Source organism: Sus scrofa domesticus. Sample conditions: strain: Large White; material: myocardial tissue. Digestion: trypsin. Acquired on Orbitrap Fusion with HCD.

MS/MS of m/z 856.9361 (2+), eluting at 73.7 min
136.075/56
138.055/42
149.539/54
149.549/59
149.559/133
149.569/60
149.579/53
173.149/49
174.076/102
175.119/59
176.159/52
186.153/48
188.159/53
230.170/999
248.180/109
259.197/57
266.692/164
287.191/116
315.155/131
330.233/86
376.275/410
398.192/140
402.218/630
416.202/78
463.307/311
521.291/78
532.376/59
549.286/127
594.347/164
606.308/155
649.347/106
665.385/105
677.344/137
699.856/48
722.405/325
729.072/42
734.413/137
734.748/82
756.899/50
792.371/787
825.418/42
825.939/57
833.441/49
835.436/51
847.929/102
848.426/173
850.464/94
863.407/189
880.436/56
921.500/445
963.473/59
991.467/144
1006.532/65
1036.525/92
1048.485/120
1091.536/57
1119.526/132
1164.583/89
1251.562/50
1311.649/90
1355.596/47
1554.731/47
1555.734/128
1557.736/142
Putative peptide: (tmt)-GDFGADAQGAMSK(tmt)
Confidence in the match: 99%
Modifications: a TMT 6/10/11-plex tag on the N-terminus and a TMT 6/10/11-plex tag on K13 | Molecular formula: C67[13C]8H119N17[15N]2O24S | Calculated mass: 1711.8605 Da | Precursor mass error: -1.7 ppm | Intensity explained: 71% | Cleavages seen: 12 of 12 | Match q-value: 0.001 | Measured neutral mass: 1711.858 Da | Specificity: one end was not made by the enzyme | Order not fixed by the main ion series: none
Ion assignments: 230.17 cleaved tag | 259.20 a1 | 287.19 b1 | 376.28 y1 | 402.22 b2 | 463.31 y2 | 521.29 a3 | 549.29 b3 | 594.35 y3 | 606.31 b4 | 649.35 a5 | 665.39 y4 | 677.34 b5 | 722.41 y5 | 792.37 b6 | 833.44 y6-NH3 | 847.93 precursor-H2O^2 | 848.43 precursor-NH3^2 | 850.46 y6 | 863.41 b7 | 921.50 y7 | 963.47 a8 | 991.47 b8 | 1036.53 y8 | 1048.49 b9 | 1091.54 a10 | 1119.53 b10 | 1164.58 y10 | 1311.65 y11